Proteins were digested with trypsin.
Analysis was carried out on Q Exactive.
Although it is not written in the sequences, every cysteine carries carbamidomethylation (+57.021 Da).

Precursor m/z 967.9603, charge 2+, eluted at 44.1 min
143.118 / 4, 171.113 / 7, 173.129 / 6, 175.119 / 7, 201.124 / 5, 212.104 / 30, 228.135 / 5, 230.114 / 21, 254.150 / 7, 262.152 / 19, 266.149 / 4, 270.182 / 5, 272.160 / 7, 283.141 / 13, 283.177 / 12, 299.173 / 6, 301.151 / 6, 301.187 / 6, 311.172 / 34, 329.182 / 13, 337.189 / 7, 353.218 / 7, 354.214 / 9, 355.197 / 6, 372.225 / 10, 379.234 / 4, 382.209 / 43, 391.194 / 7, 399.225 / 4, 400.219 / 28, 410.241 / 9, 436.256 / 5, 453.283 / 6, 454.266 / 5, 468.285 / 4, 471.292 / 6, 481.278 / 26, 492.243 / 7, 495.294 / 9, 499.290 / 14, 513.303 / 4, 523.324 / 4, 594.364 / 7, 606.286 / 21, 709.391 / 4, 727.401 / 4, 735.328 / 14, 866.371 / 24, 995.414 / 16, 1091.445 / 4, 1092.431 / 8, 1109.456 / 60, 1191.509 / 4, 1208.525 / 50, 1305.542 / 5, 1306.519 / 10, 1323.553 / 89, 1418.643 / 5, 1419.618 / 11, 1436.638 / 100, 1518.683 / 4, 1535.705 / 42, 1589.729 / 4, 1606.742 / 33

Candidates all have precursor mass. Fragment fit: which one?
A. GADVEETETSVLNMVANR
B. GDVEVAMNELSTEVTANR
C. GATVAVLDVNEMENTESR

GATVAVLDVNEMENTESR (C).

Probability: 0.99
Peak assignments: 143.118 int VA-CO; 171.113 int VA; 173.129 int TV-CO; 175.119 y1; 201.124 int TV; 212.104 b3-H2O; 230.114 b3; 254.150 int ATV-H2O; 262.152 y2; 270.182 int VAV; 272.160 int ATV; 301.187 a4; 311.172 b4-H2O; 329.182 b4; 372.225 a5; 382.209 b5-H2O; 391.194 y3; 399.225 int AVLD; 400.219 b5; 471.292 a6; 481.278 b6-H2O; 492.243 y4; 499.290 b6; 594.364 b7-H2O; 606.286 y5; 709.391 b8-H2O; 727.401 b8; 735.328 y6; 866.371 y7; 995.414 y8; 1091.445 y9-H2O; 1092.431 y9-NH3; 1109.456 y9; 1208.525 y10; 1305.542 y11-H2O; 1306.519 y11-NH3; 1323.553 y11; 1419.618 y12-NH3; 1436.638 y12; 1518.683 y13-NH3; 1535.705 y13; 1589.729 y14-NH3; 1606.742 y14